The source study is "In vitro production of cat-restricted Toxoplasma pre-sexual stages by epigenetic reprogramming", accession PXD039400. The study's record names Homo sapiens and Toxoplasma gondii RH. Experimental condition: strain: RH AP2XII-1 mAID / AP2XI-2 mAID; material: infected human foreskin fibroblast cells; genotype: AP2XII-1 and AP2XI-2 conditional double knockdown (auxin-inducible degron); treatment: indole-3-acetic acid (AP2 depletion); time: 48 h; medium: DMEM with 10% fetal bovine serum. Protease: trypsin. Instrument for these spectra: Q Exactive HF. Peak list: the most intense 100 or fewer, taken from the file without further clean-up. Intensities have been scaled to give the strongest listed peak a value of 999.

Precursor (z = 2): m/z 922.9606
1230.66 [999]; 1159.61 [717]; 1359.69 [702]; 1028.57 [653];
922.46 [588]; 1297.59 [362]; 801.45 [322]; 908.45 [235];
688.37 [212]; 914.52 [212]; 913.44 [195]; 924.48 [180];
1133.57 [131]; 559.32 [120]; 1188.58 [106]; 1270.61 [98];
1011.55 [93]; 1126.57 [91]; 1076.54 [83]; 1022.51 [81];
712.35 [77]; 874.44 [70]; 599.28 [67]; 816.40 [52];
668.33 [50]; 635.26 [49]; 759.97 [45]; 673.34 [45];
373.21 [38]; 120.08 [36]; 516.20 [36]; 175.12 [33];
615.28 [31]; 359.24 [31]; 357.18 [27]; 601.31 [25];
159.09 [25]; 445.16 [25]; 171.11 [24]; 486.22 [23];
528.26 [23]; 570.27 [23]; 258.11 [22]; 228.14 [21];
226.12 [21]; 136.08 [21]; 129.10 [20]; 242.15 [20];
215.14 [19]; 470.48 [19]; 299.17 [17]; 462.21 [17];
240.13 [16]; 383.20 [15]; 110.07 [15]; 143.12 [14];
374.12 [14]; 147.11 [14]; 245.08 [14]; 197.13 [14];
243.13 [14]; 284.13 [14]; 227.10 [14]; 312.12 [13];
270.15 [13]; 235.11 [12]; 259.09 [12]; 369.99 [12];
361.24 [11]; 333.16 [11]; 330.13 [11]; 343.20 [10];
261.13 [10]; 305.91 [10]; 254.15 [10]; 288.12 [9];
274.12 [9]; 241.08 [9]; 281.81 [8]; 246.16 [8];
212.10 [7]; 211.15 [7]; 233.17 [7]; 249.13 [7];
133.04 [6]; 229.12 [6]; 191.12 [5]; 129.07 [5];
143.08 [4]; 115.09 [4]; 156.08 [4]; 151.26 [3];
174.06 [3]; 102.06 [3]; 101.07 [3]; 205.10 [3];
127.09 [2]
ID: VAADEEAMNLIEAEIAR
P(correct): 99%
Chemical formula: C77H129N21O29S; Monoisotopic mass: 1843.8986 Da; Precursor mass error: +4.4 ppm; Matched intensity: 57%; Backbone bonds with an ion: 14 of 16; Observed mass: 1843.907 Da
Assignments: 102.06 [imm. E]; 115.09 [AA-CO internal]; 143.08 [AA internal]; 143.12 [a2]; 171.11 [b2]; 175.12 [y1]; 215.14 [IE-CO internal]; 228.14 [NL internal]; 241.08 [EE-H2O internal]; 242.15 [b3]; 243.13 [IE internal]; 245.08 [DE internal]; 246.16 [y2]; 258.11 [AAD internal]; 259.09 [EE internal]; 312.12 [EEA-H2O internal]; 330.13 [EEA internal]; 357.18 [b4]; 359.24 [y3]; 445.16 [ADEE internal]; 486.22 [b5]; 559.32 [y5]; 688.37 [y6]; 801.45 [y7]; 914.52 [y8]; 1011.55 [y9-NH3]; 1028.57 [y9]; 1159.61 [y10]; 1230.66 [y11]; 1359.69 [y12]